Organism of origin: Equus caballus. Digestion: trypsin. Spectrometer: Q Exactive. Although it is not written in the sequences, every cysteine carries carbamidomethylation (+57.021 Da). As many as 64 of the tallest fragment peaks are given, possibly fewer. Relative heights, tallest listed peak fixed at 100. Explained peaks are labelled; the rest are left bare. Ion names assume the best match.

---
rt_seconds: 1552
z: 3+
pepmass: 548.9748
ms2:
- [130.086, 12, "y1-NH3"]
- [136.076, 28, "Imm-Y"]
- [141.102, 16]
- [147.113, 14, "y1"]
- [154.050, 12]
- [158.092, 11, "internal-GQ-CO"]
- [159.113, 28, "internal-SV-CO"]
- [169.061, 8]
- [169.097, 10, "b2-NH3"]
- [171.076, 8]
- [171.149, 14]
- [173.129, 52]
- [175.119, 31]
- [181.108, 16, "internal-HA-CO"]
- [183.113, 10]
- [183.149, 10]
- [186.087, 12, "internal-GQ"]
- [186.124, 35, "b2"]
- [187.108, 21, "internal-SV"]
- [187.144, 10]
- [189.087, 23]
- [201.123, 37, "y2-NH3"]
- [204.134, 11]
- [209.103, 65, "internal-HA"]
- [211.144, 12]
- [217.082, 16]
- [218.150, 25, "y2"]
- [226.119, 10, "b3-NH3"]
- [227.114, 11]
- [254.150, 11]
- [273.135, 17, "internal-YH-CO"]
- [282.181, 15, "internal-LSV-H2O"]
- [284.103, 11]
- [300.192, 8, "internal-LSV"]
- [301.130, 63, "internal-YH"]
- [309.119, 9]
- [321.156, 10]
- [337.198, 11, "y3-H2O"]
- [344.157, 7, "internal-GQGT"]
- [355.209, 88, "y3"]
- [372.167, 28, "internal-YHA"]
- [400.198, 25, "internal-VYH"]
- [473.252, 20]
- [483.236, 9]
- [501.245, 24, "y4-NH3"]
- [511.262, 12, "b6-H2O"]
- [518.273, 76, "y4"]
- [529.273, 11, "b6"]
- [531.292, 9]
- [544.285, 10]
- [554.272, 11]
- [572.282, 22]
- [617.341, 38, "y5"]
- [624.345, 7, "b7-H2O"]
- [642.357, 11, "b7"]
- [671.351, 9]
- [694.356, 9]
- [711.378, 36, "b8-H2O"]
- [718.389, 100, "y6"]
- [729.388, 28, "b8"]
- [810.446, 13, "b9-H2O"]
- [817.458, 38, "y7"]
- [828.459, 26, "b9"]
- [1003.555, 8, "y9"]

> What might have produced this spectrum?
- GKGQGTLSVVTVYHAK (almost certain)

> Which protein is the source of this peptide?
Complement C3 (C3, Q2UVX4, Bos taurus), residues 1335 to 1350; number of other genes with the same peptide: 1.